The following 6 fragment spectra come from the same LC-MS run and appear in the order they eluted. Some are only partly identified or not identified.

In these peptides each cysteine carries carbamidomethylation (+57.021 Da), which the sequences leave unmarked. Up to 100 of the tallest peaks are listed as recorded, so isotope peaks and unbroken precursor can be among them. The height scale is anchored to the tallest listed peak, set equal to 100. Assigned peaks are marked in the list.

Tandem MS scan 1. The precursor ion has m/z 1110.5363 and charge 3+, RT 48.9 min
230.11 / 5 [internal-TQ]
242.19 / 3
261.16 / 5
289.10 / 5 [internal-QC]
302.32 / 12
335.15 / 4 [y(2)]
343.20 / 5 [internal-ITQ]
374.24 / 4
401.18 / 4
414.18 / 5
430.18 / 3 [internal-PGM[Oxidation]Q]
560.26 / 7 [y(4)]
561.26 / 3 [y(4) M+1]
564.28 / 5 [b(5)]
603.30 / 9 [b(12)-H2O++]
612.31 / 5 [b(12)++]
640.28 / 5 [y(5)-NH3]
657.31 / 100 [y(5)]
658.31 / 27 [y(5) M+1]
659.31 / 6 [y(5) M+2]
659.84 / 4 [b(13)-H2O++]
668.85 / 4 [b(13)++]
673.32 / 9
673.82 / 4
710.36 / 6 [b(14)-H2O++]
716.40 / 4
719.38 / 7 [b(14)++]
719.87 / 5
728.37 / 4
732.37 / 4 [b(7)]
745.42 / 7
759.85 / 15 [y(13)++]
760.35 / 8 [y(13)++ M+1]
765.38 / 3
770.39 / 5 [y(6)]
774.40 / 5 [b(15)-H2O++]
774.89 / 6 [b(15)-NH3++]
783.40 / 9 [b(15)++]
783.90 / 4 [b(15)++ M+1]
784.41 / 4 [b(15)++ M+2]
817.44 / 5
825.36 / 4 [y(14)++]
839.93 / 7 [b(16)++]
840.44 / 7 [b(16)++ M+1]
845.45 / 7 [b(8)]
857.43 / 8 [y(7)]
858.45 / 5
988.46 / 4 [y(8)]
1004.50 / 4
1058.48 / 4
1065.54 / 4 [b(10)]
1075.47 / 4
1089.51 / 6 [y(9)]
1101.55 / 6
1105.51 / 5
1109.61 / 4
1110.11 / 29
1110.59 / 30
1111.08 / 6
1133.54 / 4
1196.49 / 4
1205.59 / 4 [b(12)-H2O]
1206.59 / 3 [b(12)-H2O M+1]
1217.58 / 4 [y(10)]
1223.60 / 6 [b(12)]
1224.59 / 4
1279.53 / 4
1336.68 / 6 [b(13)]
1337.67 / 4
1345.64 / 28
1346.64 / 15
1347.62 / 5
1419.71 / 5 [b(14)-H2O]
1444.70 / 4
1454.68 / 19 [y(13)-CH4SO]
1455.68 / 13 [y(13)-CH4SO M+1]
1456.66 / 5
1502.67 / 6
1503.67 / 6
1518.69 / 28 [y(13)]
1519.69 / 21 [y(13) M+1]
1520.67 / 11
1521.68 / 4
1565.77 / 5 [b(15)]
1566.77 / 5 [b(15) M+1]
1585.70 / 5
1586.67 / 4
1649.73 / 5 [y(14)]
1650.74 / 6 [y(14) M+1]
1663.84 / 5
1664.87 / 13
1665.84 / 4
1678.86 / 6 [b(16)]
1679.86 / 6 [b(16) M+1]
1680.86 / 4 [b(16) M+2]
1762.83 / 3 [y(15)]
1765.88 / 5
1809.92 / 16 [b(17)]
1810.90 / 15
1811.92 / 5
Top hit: PIESHPAIGYGTITQLMPGM[Oxidation]QTMSLPPQCR isolated at M+2
How sure: firm, 98%
Not ruled out: nothing close

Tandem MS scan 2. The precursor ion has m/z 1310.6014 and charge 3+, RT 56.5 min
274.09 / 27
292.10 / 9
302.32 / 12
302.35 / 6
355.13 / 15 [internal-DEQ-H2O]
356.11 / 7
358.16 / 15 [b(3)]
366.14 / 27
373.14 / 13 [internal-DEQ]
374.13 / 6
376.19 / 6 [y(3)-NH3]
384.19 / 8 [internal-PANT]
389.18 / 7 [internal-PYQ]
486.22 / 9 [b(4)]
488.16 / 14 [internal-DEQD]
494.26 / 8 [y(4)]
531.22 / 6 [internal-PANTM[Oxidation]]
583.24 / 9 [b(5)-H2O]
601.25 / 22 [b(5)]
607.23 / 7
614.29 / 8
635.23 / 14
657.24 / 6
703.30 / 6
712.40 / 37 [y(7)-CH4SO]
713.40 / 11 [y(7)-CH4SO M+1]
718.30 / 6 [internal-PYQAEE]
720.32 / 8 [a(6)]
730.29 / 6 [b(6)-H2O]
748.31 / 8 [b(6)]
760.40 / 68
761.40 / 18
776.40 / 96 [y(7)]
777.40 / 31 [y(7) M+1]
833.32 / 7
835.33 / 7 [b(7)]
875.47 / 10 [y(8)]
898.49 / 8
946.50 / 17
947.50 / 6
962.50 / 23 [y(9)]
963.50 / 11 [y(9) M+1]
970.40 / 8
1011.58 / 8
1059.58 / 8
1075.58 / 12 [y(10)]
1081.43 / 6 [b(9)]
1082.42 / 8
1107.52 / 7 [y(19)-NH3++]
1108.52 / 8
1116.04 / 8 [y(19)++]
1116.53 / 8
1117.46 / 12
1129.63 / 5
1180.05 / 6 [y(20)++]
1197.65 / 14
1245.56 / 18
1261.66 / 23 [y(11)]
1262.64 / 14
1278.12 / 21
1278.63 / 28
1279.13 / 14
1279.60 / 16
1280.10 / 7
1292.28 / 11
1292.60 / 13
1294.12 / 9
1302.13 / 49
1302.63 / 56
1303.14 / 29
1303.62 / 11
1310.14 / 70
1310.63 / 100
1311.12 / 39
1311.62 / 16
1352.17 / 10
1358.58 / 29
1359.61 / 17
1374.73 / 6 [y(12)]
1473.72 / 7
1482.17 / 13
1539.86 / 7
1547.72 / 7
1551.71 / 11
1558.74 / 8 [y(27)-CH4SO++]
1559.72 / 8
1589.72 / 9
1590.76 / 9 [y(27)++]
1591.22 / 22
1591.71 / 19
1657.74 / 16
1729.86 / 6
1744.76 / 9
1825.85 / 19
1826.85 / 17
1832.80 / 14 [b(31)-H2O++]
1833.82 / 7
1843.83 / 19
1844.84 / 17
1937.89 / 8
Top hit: IDEQDFSMDEVPYQAEEDHFQIWLSVPANTM[Oxidation]VK isolated at M+2
How sure: fair, 70%
Not ruled out: IDEQDFSMDEVPYQ[Deamidated]AEEDHFQIWLSVPANTM[Oxidation]VK isolated at M+1 (speculative, 15%); IDEQDFSMDEVPYQAEEDHFQ[Deamidated]IWLSVPANTM[Oxidation]VK isolated at M+1 (speculative, 5%)
A deamidated peptide is hard to tell from a heavier isotope of the unmodified one.

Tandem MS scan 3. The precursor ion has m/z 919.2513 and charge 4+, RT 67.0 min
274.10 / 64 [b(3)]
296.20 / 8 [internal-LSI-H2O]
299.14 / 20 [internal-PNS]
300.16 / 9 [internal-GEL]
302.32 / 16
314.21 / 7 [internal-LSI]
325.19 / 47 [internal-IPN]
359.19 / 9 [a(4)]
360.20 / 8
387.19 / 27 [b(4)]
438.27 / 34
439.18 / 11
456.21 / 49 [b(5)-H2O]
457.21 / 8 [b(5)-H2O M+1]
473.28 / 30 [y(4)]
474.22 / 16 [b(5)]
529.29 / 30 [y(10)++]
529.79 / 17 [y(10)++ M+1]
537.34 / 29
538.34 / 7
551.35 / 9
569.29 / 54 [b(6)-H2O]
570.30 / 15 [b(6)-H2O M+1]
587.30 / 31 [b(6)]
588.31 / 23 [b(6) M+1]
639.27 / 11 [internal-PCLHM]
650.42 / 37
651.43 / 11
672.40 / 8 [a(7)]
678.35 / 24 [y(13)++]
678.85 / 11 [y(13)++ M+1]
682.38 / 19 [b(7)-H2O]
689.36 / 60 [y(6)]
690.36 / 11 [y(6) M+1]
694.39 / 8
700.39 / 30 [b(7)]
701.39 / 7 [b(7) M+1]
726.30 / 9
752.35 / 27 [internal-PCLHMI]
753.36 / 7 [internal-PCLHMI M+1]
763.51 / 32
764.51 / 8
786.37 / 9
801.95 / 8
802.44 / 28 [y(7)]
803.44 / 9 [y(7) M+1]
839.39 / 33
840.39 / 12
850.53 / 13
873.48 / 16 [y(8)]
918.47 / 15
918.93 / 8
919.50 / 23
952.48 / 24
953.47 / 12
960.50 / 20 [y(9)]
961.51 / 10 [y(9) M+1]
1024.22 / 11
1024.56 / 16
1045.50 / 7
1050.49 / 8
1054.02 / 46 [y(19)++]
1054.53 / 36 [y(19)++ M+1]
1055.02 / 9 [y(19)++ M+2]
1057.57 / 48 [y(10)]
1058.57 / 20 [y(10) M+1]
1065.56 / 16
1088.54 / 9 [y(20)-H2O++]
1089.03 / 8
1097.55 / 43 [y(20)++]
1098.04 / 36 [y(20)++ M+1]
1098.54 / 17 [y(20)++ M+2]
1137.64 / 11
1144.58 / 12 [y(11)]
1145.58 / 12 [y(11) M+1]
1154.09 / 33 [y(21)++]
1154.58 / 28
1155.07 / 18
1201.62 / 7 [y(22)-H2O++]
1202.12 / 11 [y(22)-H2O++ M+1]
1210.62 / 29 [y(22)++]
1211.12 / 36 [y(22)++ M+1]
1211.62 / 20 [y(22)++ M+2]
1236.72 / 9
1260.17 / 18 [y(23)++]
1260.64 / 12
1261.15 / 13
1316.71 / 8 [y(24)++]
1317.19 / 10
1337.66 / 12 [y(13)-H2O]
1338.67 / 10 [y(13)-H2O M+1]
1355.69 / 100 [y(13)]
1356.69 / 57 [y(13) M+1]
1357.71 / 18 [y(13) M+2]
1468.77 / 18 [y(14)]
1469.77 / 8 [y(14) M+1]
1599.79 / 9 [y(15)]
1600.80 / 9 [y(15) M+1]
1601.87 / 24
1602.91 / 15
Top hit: SGELSIIP[Oxidation]VQLVLLSPCLHMIPNSPSALTDINAR isolated at M+2
How sure: fair, 70%
Not ruled out: SGELSIIPVQLVLLSPCLHM[Oxidation]IPNSPSALTDINAR isolated at M+2 (speculative, 20%)
The doubt is over which residue is modified.

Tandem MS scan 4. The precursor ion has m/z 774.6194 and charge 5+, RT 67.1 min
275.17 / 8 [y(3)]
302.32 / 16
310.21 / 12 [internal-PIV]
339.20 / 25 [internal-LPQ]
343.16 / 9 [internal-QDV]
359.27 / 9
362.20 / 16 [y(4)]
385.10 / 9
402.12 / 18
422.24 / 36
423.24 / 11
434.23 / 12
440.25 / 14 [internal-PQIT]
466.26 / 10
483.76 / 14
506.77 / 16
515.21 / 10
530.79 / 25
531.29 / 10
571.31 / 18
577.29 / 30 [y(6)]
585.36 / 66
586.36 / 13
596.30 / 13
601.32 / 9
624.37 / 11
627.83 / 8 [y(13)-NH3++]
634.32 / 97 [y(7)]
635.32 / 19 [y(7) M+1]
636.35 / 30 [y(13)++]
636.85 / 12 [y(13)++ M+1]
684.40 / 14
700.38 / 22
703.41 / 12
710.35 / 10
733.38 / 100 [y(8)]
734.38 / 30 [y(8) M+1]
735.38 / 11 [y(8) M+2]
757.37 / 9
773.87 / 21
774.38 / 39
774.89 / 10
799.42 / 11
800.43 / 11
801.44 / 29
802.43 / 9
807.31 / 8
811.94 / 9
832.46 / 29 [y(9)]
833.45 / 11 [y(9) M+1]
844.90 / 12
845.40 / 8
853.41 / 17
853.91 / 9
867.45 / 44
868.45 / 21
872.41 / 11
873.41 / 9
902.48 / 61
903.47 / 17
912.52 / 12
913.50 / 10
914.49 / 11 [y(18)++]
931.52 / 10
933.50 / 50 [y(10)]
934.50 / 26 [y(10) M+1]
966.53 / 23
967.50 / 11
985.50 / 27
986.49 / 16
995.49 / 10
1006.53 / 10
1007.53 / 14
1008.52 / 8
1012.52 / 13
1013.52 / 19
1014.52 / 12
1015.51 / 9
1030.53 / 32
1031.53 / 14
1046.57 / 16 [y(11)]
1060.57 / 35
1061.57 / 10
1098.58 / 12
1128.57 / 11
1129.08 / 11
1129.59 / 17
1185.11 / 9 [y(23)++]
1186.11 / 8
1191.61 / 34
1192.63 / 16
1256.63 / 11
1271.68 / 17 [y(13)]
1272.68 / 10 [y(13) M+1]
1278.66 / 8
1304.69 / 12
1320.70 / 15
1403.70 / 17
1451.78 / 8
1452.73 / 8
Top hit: LIPIVN[Deamidated]SLQDVFSAIGQDKTNIDLPQITVVGSQSAGK isolated at M+2
How sure: tentative, 55%
Not ruled out: LIPIVNSLQ[Deamidated]DVFSAIGQDKTNIDLPQITVVGSQSAGK isolated at M+2 (speculative, 10%); LIPIVNSLQDVFSAIGQDKTN[Deamidated]IDLPQITVVGSQSAGK isolated at M+2 (speculative, 10%); LIPIVNSLQDVFSAIGQ[Deamidated]DKTNIDLPQITVVGSQSAGK isolated at M+2 (speculative, 5%); none of these (speculative, 20%)

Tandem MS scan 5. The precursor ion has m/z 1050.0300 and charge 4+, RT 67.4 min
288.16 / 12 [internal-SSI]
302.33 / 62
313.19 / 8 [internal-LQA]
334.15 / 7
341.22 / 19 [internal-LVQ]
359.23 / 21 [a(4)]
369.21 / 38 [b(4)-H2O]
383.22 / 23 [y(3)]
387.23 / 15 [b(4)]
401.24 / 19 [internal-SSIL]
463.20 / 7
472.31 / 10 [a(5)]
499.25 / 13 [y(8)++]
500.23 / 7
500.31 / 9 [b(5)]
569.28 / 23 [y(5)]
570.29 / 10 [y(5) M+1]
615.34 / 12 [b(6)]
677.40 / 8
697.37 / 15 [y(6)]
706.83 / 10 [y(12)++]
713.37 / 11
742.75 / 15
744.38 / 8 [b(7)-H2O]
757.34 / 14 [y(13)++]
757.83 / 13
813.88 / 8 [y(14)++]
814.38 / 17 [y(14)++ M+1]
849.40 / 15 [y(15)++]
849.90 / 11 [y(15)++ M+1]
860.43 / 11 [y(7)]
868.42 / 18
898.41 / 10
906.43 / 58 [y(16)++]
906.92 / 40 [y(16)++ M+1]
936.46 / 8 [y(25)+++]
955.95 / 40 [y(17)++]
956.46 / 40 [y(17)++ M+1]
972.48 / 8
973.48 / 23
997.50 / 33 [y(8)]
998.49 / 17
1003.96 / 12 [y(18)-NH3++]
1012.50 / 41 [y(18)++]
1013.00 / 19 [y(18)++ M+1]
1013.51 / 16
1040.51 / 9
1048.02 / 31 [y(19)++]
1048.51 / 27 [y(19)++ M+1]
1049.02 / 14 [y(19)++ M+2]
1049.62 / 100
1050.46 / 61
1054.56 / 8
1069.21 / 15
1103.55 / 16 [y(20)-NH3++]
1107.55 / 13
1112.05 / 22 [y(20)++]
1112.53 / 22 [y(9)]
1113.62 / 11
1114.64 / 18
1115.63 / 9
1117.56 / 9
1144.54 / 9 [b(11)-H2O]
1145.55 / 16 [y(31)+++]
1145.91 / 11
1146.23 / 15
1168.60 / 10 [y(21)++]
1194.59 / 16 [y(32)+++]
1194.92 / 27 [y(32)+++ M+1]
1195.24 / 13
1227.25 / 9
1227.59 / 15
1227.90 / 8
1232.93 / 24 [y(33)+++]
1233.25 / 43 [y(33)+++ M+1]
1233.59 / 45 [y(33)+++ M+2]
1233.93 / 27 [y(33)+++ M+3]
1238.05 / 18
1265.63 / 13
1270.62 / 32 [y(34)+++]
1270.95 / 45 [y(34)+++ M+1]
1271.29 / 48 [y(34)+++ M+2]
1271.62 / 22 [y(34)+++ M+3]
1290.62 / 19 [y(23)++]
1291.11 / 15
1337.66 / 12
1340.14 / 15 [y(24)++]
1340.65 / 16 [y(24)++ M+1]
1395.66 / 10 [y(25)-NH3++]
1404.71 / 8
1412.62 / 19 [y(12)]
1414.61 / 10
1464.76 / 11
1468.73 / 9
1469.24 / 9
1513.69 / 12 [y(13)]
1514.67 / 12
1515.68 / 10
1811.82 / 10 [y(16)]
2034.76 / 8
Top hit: VSSILDFDDGLVQKVDELQALVNALTGENDHYKGEHAR isolated at M+1
How sure: firm, 98%
Not ruled out: nothing close

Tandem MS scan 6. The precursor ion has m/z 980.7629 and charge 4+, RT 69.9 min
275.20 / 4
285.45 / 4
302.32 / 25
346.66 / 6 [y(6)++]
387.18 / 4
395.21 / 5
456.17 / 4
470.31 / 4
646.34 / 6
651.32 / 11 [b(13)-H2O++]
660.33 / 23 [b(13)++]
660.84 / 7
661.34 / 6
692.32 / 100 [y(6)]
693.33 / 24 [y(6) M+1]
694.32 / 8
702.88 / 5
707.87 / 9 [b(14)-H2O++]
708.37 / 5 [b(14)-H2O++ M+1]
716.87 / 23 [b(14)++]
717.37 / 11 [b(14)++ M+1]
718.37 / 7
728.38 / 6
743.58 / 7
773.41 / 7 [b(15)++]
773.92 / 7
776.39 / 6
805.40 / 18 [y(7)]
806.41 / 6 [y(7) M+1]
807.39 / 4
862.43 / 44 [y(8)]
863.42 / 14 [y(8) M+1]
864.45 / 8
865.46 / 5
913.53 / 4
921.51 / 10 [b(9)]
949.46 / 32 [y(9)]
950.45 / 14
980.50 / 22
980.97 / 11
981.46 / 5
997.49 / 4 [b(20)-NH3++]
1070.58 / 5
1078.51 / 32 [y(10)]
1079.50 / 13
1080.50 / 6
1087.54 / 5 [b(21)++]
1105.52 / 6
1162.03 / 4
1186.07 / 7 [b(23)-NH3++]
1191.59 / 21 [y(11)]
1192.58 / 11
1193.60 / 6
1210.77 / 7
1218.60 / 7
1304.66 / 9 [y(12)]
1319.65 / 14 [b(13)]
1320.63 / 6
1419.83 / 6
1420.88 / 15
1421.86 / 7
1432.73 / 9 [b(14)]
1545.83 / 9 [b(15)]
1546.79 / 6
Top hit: TIGIQHTLGPDGEIIYGSSAYLTLLLLESGIPSMAMR isolated at M+2
How sure: good, 90%
Not ruled out: nothing close

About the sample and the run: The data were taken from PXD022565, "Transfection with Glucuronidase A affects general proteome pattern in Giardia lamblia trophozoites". The specimen is from Giardia duodenalis assemblage B. The study tests how stable transfection with a plasmid expressing a foreign gene (E. coli glucuronidase A, GusA, with a puromycin resistance marker) changes the whole proteome of Giardia lamblia WBC6 trophozoites. Untransfected and GusA-transfected trophozoites were compared by label-free shotgun proteomics with three biological replicates each and three repeat injections. The sample: strain: WBC6; material: trophozoites; genotype: wild type (untransfected); medium: modified TYI-S-33. Peptides were produced with trypsin as the protease. Spectra were acquired by HCD fragmentation; the instrument was Q Exactive HF.